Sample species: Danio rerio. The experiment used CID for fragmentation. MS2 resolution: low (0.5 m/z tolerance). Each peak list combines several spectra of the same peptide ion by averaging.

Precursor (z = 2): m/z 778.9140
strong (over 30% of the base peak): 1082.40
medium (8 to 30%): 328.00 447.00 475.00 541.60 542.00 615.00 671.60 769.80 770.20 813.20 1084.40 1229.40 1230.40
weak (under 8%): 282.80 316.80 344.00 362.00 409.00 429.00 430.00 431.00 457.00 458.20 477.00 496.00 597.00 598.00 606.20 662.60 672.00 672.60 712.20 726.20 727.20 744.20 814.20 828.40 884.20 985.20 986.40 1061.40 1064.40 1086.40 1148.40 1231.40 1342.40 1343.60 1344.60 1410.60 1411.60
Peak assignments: 328.00 b3; 409.00 y3; 447.00 a4; 457.00 b4-18; 475.00 b4; 496.00 y4; 541.60 y10^2+; 597.00 y5; 615.00 y11^2+; 671.60 y12^2+; 712.20 y6; 726.20 b7-18; 744.20 b7; 769.80 parent-18^2+; 813.20 y7; 814.20 y7 iso1; 884.20 y8; 985.20 y9; 1061.40 b10; 1064.40 y10-18; 1082.40 y10; 1148.40 b11; 1229.40 y11; 1230.40 y11 iso1; 1342.40 y12; 1343.60 y12 iso1; 1410.60 b13; 1411.60 b13 iso1
Rank 1: TLLFPTATDTSYVK
Certainty: 99%
Molecular formula: C72H113N15O23
Calculated monoisotopic mass: 1555.8134 Da
Intensity explained: 73%
Order not shown by the fragments: T1-L2, Y12-V13